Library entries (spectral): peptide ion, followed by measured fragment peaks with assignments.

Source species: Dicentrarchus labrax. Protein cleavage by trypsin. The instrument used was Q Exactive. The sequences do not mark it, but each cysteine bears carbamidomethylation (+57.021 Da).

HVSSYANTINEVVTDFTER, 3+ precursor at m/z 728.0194
159.092 308
173.129 110 int. VT-CO
175.119 399 y1
187.144 175
201.123 145 int. VT
209.140 187 a2
216.098 108 int. NT
226.082 108 int. NE-H2O
237.135 293 b2
244.093 276 int. NE
259.093 100
288.202 116
343.161 107 int. NEV
421.693 127 b8-H2O(2+)
430.699 126 b8(2+)
510.267 119
552.278 483 y4
585.321 101
608.783 102 b11(2+)
645.299 312 b6
667.302 214 y5
709.334 104
759.341 268 b7
768.351 679 y6
772.362 114
827.501 189
842.379 332 b8-H2O
860.389 354 b8
867.421 999 y7
940.582 320
944.414 98
966.490 334 y8
973.471 135 b9
985.481 174
1039.654 95
1095.535 204 y9
1173.481 125
1209.573 473 y10
1210.577 496 y10 isotope
1216.558 128 b11
P(correct): 0.99

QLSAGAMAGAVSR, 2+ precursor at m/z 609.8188
86.097 999 imm L/I
101.071 127 a1
102.055 116
104.053 151 imm M
110.072 189
127.087 268
129.102 173
147.113 115
175.090 193 int. AM-CO
175.119 300 y1
183.113 145 int. LS-H2O
187.108 127 int. VS
196.144 266
197.128 361
201.087 124
201.123 131 int. LS
203.085 215 int. AM
214.155 240 a2
224.140 162 b2-H2O
228.134 453 int. GAV
242.150 192 b2
311.172 114 b3-H2O
318.112 233
355.069 271
440.214 150 b5-NH3
489.277 256 y5
511.251 115 b6-NH3
560.318 282 y6
600.812 314 parent-H2O(2+)
620.264 358
686.392 120
691.354 216 y7
719.332 235
788.411 133
801.425 321
819.410 413 y9
879.360 298
890.448 231 y10
977.483 541 y11
992.442 170
P(correct): 0.99